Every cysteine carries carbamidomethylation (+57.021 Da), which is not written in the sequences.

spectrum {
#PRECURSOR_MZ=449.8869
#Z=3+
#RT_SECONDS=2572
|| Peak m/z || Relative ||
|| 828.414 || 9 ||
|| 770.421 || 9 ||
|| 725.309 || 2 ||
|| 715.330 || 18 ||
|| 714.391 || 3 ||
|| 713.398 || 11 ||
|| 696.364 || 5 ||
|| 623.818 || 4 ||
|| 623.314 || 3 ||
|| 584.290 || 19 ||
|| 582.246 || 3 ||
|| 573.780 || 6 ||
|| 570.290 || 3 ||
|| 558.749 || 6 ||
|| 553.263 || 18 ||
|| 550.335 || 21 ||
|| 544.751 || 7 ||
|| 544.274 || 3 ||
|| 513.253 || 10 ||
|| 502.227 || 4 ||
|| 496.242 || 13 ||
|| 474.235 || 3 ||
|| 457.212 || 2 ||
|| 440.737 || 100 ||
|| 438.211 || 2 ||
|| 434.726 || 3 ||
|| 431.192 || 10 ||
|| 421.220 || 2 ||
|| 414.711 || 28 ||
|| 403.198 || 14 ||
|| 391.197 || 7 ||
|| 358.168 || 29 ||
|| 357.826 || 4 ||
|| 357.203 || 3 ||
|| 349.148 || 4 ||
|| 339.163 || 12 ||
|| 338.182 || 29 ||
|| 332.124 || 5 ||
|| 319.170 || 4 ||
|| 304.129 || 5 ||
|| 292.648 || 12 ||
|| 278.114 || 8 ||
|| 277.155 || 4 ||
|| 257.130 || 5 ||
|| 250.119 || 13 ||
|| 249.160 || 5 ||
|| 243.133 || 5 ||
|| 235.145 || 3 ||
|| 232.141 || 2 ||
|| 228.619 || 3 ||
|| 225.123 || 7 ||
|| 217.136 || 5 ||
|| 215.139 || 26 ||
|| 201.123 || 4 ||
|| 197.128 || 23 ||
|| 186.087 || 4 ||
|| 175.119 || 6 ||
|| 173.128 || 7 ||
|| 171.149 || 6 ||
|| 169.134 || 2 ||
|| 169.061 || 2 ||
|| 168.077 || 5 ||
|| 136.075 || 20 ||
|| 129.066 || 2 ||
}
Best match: EINYLMAGHSGR (very strong, 99%)
Mods: none; Elemental formula: C57H90N18O18S; Share of listed intensity explained: 48%; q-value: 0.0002; Protein: Elongator complex protein 2 (elp2, O94533); Species: Schizosaccharomyces pombe
Peak labels:
129.066  int AG
136.075  immonium Y
175.119  y_1
215.139  a_2
225.123  b_2-H2O
228.619  y_4²⁺
232.141  y_2
243.133  b_2
249.160  int YL-CO
250.119  int NY-CO
257.130  y_5²⁺
277.155  int YL
278.114  int NY
292.648  y_6²⁺
319.170  y_3
339.163  b_3-H2O
358.168  y_7²⁺
391.197  int INY
414.711  y_8²⁺
496.242  y_9²⁺
502.227  b_4-H2O
513.253  y_5
544.751  y_10-NH3²⁺
553.263  y_10²⁺
584.290  y_6
715.330  y_7
828.414  y_8

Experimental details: The biological source of the sample is Schizosaccharomyces pombe. For digestion, trypsin was used. Data were collected with HCD fragmentation on LTQ Orbitrap Elite.